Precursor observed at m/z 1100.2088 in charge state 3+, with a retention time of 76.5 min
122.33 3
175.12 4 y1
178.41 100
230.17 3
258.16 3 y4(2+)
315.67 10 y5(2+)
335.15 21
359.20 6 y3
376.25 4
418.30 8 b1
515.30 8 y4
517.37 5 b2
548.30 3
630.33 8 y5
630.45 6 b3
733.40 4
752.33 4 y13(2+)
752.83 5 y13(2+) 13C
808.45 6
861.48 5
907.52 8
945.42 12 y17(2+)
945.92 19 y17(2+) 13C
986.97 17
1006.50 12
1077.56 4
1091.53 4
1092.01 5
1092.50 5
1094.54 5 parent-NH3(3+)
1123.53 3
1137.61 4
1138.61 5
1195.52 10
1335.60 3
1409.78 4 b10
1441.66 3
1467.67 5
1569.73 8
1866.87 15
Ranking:
1) (tmtpro)-LVIASTLYEDGTLDDGEYNPT(-h2o)DDRPSR, 0.10
2) (tmtpro)-LVIASTLYEDGTLDD(-h2o)GEYNPTDDRPSR, 0.10
3) (tmtpro)-LVIASTLYEDGTLDDGEYNPTD(-h2o)DRPSR, 0.10
4) (tmtpro)-LVIASTLYEDGTLDDGE(-h2o)YNPTDDRPSR, 0.05
Neutral mass: 3297.605 Da

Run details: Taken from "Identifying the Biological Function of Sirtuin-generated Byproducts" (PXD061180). Sample organism: Homo sapiens. The sample: strain: HCT116; material: cell lysate; extract: soluble fraction after 48-58 °C heat gradient; multiplexed treatments: water control, O-acetyl-ADP-ribose, ADP-ribose, nicotinamide, NAD, AMP (1 mM each). Digestion: trypsin. Acquisition: HCD on Orbitrap Fusion Lumos.